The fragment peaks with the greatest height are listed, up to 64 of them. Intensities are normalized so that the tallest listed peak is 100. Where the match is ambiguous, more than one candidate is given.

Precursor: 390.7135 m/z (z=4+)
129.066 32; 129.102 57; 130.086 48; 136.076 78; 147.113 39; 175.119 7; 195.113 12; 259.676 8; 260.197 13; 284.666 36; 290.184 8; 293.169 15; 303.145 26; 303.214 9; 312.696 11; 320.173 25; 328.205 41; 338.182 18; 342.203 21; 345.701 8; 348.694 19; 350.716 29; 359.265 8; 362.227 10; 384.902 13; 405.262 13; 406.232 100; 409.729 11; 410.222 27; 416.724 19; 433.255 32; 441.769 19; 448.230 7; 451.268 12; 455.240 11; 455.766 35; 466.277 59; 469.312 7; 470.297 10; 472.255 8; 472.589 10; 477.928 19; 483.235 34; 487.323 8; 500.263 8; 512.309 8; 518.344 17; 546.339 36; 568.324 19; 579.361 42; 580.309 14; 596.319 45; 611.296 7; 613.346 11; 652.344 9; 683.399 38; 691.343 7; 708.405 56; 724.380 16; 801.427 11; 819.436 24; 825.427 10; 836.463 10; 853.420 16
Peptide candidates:
  GAYRYIQELYRK (very strong, 99%)
Molecular formula: C72H110N20O19; Calculated mass: 1558.8256 Da; Precursor mass error: -0.5 ppm; Backbone bonds with an ion: 9 of 11; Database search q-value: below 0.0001; Protein: Ribosomal protein L15 (LOC113505787, A0A7E5WU94)
Peaks accounted for: 129.066 -> b2, 129.102 -> y1-H2O, 130.086 -> y1-NH3, 136.076 -> immonium Y, 147.113 -> y1, 290.184 -> y4 2+, 303.214 -> y2, 345.701 -> y5-H2O 2+, 409.729 -> y6-H2O 2+, 410.222 -> y6-NH3 2+, 433.255 -> internal RYI, 448.230 -> b4, 466.277 -> y3, 477.928 -> y10 3+, 483.235 -> internal YRY, 579.361 -> y4, 596.319 -> internal YRYI, 611.296 -> b5, 708.405 -> y5, 724.380 -> b6, 819.436 -> y6-NH3, 836.463 -> y6

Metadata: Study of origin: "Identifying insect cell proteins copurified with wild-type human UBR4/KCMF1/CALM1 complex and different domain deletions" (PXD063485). The sample originates from Trichoplusia ni. Sample conditions: strain: High Five cells; material: purified recombinant human UBR4/KCMF1/CALM1 complex with copurified insect proteins; extract: HisTrap affinity and size-exclusion purification. Proteins were digested with trypsin. Instrument: Orbitrap Exploris 480; fragmentation: HCD.